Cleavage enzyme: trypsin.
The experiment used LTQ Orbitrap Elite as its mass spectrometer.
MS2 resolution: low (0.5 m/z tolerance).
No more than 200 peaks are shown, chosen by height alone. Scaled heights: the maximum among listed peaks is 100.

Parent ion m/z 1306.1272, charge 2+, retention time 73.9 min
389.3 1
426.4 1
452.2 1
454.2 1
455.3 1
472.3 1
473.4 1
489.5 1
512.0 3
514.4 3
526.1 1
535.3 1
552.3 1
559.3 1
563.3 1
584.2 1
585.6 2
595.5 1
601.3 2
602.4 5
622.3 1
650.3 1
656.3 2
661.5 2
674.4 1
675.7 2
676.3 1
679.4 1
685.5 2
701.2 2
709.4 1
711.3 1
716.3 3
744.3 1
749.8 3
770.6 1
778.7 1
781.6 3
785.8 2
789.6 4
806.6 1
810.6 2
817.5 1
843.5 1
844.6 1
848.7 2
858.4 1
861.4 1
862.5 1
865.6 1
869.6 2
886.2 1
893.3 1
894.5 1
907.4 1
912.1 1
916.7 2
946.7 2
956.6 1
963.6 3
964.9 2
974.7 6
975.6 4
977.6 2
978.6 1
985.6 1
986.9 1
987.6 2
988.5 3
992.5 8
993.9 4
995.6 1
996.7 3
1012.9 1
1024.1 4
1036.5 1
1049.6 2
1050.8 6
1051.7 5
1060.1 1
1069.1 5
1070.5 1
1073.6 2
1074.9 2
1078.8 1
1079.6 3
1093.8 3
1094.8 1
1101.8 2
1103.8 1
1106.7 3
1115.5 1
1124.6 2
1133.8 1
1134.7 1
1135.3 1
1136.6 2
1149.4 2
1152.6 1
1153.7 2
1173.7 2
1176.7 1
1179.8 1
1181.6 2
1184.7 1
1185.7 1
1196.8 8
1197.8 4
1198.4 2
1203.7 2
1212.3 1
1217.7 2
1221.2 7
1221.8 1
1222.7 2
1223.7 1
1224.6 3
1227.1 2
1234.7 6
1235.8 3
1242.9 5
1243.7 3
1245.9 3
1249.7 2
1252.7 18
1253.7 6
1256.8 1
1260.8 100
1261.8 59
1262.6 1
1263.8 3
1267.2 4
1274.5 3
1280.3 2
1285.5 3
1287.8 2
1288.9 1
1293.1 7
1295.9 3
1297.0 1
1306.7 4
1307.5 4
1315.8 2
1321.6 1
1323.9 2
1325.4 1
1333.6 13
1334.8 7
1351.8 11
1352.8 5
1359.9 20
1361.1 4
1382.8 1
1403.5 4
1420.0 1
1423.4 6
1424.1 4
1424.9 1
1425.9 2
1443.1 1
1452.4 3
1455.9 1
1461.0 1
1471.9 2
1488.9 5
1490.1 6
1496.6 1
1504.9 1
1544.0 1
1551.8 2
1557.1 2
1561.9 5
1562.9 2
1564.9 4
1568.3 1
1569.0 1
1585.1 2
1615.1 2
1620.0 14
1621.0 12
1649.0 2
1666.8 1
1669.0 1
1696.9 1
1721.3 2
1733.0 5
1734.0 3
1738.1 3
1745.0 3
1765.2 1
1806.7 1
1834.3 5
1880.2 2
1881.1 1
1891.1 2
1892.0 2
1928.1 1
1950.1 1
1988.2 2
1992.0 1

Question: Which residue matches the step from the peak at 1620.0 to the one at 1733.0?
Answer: Delta = 113.0; match: leucine or isoleucine (L/I) (residue mass 113.1).

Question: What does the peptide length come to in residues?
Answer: The peptide is 22 residues long.

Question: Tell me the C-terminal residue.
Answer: Arginine, R.

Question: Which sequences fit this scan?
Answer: VAFQC[Carbamidomethyl]DGTIMEVPISDVM[Oxidation]IWQR
Chance of being right: 90%

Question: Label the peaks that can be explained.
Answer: 585.6 (y(4)-NH3), 602.4 (y(4)), 963.6 (y(7)), 974.7 (b(9)-H2O), 992.5 (b(9)), 1050.8 (y(8)), 1106.7 (b(10)-NH3), 1221.2 (y(20)++), 1234.7 (b(11)-H2O), 1252.7 (b(11)), 1253.7 (b(11) isotope), 1260.8 (y(10)), 1261.8 (y(10) isotope), 1333.6 (b(12)-H2O), 1351.8 (b(12)), 1352.8 (b(12) isotope), 1359.9 (y(11)), 1361.1 (y(11) isotope), 1471.9 (y(12)-NH3), 1488.9 (y(12)), 1561.9 (b(14)), 1562.9 (b(14) isotope), 1620.0 (y(13)), 1621.0 (y(13) isotope), 1649.0 (b(15)), 1733.0 (y(14)), 1734.0 (y(14) isotope), 1891.1 (y(16)), 1892.0 (y(16) isotope)